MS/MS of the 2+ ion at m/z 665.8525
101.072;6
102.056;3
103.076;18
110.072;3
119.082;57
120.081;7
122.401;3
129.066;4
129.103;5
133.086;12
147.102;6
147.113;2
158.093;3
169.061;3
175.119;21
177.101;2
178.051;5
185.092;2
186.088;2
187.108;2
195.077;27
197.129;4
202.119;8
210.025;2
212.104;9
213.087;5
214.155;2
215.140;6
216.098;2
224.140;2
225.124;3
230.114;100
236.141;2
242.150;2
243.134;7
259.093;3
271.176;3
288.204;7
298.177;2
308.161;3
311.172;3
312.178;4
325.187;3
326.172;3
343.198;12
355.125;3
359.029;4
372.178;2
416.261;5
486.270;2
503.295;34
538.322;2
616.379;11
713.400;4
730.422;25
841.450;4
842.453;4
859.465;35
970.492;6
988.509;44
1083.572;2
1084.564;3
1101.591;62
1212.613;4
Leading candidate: TQLEENISQLR, probability 99%
Modifications: none; Error: +1.2 ppm; Observed mass: 1329.690 Da; Order not fixed by the main ion series: T1-Q2
Peak annotations: [(101.07, "immonium Q"), (102.06, "immonium E"), (158.09, "y1-NH3"), (175.12, "y1"), (202.12, "a2"), (212.10, "b2-H2O"), (213.09, "b2-NH3"), (214.16, "internal QL-CO"), (215.14, "internal LE-CO"), (216.10, "internal SQ"), (225.12, "internal LE-H2O"), (230.11, "b2"), (242.15, "internal QL"), (243.13, "internal LE"), (259.09, "internal EE"), (271.18, "y2-NH3"), (288.20, "y2"), (325.19, "b3-H2O"), (326.17, "b3-NH3"), (343.20, "b3"), (372.18, "internal LEE"), (416.26, "y3"), (486.27, "y4-NH3"), (503.30, "y4"), (616.38, "y5"), (713.40, "y6-NH3"), (730.42, "y6"), (841.45, "y7-H2O"), (859.47, "y7"), (970.49, "y8-H2O"), (988.51, "y8"), (1083.57, "y9-H2O"), (1084.56, "y9-NH3"), (1101.59, "y9")]

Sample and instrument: The analysed material came from Mus musculus. Conditions of this sample: strain: C2C12; material: differentiated myotubes, mitochondrial fraction; treatment: pulsed SILAC heavy arginine and lysine; time: 7 hours labelling. enzyme=trypsin. Fragmentation by HCD; spectra measured on Q Exactive.